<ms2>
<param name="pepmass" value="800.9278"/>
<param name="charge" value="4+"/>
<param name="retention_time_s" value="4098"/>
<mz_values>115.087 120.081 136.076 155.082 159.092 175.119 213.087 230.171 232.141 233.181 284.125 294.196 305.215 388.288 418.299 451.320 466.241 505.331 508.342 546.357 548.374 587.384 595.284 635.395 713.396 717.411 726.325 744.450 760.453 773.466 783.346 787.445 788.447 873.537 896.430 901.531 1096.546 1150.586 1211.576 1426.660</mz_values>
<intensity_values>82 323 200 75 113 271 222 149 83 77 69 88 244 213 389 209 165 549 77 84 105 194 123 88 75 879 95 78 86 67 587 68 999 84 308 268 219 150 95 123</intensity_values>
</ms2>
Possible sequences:
  [TMTpro]-LSPDAIPGK[TMTpro]WTSQDSLLGMEFSGR - 0.99
Modified residues: a TMTpro tag on the N-terminus and a TMTpro tag on K9
Calculated monoisotopic mass: 3199.6833 Da
Precursor mass error: -0.4 ppm
Explained intensity: 81%
Backbone bonds with an ion: 15 of 23
Source protein: Fatty acid synthase (FASN, P49327)
Protein positions: 1583-1606
Species: Homo sapiens
Measured neutral mass: 3199.682 Da
Residues the ladder does not order: P3-D4, P7-T11, S12-Q13, S15-L16, F21-S22
Ion assignments: b5+ (788.45), b4+ (717.41), y7+ (783.35), b2+ (505.33), b1+ (418.30), imm(F) (120.08), y8+ (896.43), y1+ (175.12), b6+ (901.53), tag ion (305.22), int(PD) (213.09), y10+ (1096.55), int(PGK[TMTpro]) (587.38), y4+ (466.24), y18++ (1150.59), y13+ (1426.66), y5+ (595.28), imm(W) (159.09), y11+ (1211.58), y6+ (726.33), a5+ (760.45), a6+ (873.54), y2+ (232.14), int(PG) (155.08), int(PDA) (284.13), int(PGK[TMTpro]W) (773.47)

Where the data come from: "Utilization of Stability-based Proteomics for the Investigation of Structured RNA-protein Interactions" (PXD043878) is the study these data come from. The sample analysed here came from Homo sapiens. Sample conditions: strain: LNCaP; material: nuclear lysate. Protease for the digest: trypsin. Instrument: Orbitrap Exploris 480, HCD.